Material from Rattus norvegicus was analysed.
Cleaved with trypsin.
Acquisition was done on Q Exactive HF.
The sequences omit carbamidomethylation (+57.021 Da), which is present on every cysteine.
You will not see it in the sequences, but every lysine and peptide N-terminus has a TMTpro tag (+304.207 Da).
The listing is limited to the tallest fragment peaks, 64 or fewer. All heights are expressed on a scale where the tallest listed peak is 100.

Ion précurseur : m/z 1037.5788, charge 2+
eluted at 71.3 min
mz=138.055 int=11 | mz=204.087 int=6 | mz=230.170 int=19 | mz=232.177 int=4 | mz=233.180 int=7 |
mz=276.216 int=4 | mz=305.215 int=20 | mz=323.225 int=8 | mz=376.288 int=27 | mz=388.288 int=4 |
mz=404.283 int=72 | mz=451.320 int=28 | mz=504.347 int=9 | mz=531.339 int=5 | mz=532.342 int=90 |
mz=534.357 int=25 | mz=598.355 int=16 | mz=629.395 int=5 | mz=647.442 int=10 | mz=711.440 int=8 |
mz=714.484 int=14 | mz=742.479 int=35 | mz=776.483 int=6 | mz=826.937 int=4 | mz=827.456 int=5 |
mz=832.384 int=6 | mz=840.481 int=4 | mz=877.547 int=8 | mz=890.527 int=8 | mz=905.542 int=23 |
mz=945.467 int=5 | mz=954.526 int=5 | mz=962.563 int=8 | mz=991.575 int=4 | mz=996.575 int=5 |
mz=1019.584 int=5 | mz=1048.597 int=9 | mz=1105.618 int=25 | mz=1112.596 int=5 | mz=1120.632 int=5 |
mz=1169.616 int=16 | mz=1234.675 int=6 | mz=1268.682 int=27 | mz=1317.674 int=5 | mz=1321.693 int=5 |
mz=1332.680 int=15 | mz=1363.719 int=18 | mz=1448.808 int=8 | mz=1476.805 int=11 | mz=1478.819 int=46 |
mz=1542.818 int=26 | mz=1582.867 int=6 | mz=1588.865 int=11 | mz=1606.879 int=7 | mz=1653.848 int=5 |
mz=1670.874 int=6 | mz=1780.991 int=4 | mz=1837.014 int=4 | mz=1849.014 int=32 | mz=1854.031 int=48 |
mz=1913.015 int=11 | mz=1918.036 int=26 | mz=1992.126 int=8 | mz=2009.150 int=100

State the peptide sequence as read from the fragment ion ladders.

Given a precursor m/z of 1037.5788 and a charge of 2+, the neutral mass equals 2073.143 Da.

The y ladder begins at 19.018 (water plus a proton) and is read from the C-terminus:
y1 451.320: +432.302 = K(+304.21)
y2 598.355: +147.035 = M(+15.99)
y3 711.440: +113.085 = L/I
y4 840.481: +129.041 = E
y5 954.526: +114.045 = N
y7 1112.596: +158.070 = possibly A + S, or G + T
y8 1169.616: +57.020 = G
y9 1332.680: +163.064 = Y
y11 1542.818: +210.138 = possibly L/I + P
y12 1670.874: +128.056 = Q
Delta mass, final y ion to intact peptide (MH+): 403.28 = V with the terminal +304.21

The b series is read from the N-terminus and starts from a proton (1.007):
b1 404.283: +403.276 = V with the terminal +304.21
b2 532.342: +128.059 = Q
b3 629.395: +97.053 = P
b4 742.479: +113.084 = L/I
b5 905.542: +163.063 = Y
b6 962.563: +57.021 = G
b7 1019.584: +57.021 = G
b8 1120.632: +101.048 = T
b9 1234.675: +114.043 = N
b10 1363.719: +129.044 = E
b11 1476.805: +113.086 = L/I
The gap from the last b ion to the whole peptide (MH+, less water) is 579.33, which corresponds to possibly K(+304.21) + M(+15.99)

Peptide matched to the spectrum: VQPIYGGTNEIM[Oxidation]K, computed mass 2073.143 Da. The steps do not tell L from I, so the letters chosen there are not shown by the ladders.

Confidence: 99%
What each peak is: 451.320 (y1), 598.355 (y2), 711.440 (y3), 840.481 (y4), 954.526 (y5), 1112.596 (y7), 1169.616 (y8), 1332.680 (y9), 1542.818 (y11), 1670.874 (y12), 404.283 (b1), 532.342 (b2), 629.395 (b3), 742.479 (b4), 905.542 (b5), 962.563 (b6), 1019.584 (b7), 1120.632 (b8), 1234.675 (b9), 1363.719 (b10), 1476.805 (b11), 534.357 (y2-CH4SO), 647.442 (y3-CH4SO), 776.483 (y4-CH4SO), 890.527 (y5-CH4SO), 991.575 (y6-CH4SO), 1048.597 (y7-CH4SO), 1105.618 (y8-CH4SO), 1268.682 (y9-CH4SO), 1478.819 (y11-CH4SO), 1606.879 (y12-CH4SO), 1653.848 (y12-NH3), 826.937 (y12-H2O^2), 376.288 (a1), 504.347 (a2), 714.484 (a4), 877.547 (a5), 1448.808 (a11), 305.215 (tag ion)